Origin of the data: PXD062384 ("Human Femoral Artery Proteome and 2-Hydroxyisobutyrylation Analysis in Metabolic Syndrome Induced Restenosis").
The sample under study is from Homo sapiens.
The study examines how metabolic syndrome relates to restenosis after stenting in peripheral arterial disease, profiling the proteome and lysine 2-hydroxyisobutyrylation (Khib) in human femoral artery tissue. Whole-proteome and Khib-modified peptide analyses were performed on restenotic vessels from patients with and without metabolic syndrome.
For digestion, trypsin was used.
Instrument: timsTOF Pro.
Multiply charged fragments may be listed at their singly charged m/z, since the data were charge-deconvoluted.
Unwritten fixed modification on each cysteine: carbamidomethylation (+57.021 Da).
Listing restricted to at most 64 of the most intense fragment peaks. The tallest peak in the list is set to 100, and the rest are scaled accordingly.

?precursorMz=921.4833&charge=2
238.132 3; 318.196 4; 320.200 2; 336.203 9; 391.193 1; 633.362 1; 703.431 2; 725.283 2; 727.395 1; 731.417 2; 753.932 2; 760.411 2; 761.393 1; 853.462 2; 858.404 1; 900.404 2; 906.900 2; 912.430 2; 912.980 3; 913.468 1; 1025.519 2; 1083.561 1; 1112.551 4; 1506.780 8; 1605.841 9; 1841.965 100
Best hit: HVVRHWPPPGAGTVM[+15.9949]GK, 0.55
Observed mass: 1840.952 Da
Fragment ions:
b_3-H2O: 318.20
b_3: 336.20
prec-NH3(2+): 912.98
y_14: 1506.78
y_15: 1605.84
prec: 1841.97